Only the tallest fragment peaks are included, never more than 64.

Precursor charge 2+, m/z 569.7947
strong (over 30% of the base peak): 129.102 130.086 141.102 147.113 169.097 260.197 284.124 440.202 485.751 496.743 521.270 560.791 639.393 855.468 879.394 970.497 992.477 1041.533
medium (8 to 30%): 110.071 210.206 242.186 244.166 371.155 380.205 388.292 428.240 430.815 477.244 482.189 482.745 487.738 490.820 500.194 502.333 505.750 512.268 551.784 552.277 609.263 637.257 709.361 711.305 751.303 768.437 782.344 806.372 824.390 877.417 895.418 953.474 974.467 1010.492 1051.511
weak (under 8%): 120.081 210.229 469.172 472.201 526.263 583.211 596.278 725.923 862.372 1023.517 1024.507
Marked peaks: 970.497 is y8+ | 141.102 is a2+ | 560.791 is parent-H2O++ | 129.102 is y1-H2O+ | 521.270 is y9++ | 1041.533 is y9+ | 169.097 is b2+ | 147.113 is y1+ | 284.124 is b3+ | 496.743 is b9++ | 440.202 is b8++ | 485.751 is y8++ | 855.468 is y7+ | 260.197 is y2+ | 639.393 is y5+ | 879.394 is b8+ | 992.477 is b9+ | 130.086 is y1-NH3+ | 502.333 is y4+ | 974.467 is b9-H2O+ | 637.257 is b6+ | 487.738 is b9-H2O++ | 428.240 is y7++ | 751.303 is b7+ | 371.155 is b4+ | 500.194 is b5+ | 512.268 is y9-H2O++ | 388.292 is y3+ | 768.437 is y6+ | 110.071 is Imm-H | 380.205 is int HNK | 953.474 is y8-NH3+ | 609.263 is a6+ | 482.189 is b5-H2O+ | 242.186 is y2-H2O+ | 1024.507 is y9-NH3+ | 1023.517 is y9-H2O+ | 472.201 is a5+ | 862.372 is b8-NH3+
Best hit: PADSEHNKLK
Probability: 99%
Alternative assignments: nothing close
Mods: none | Formula: C48H79N15O17 | Precursor error: -2.6 ppm | Bonds covered: 9 of 9

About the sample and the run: The material is from Homo sapiens. Dissociation method: HCD.